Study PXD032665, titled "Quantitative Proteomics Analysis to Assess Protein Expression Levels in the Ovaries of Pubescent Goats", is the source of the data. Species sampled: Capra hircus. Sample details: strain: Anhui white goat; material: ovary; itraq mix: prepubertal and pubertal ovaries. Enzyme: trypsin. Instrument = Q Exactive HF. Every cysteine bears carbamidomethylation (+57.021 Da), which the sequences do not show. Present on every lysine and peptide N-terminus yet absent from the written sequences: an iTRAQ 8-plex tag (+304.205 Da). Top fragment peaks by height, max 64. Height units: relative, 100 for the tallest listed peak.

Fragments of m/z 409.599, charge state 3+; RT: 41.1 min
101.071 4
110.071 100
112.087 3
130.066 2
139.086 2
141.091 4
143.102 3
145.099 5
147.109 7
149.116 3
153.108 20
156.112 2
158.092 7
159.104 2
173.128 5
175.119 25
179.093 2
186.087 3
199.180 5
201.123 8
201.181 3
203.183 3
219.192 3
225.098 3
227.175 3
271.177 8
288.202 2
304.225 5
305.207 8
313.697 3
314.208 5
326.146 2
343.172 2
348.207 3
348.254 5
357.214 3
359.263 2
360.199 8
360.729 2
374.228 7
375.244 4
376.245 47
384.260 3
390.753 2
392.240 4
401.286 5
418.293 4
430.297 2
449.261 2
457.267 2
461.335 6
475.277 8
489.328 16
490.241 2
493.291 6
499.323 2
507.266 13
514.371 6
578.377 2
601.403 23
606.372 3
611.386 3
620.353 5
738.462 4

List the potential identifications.
ALHSLLLR (99%)

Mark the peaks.
110.071: immonium H | 112.087: immonium R-NH3 | 158.092: y1-NH3+ | 173.128: internal SL-CO | 175.119: y1+ | 199.180: internal LL-CO | 201.123: internal SL | 225.098: internal HS | 227.175: internal LL | 271.177: y2-NH3+ | 288.202: y2+ | 313.697: b3++ | 314.208: internal SLL | 348.207: b4-H2O++ | 348.254: a1+ | 357.214: b4++ | 360.729: y6-H2O++ | 376.245: b1+ | 384.260: y3-NH3+ | 401.286: y3+ | 461.335: a2+ | 489.328: b2+ | 514.371: y4+ | 601.403: y5+ | 738.462: y6+

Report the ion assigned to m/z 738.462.
m/z 738.462, ion y6+, the last 6 residues (HSLLLR), charge 1+.

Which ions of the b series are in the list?
b1, b2, b3 and b4.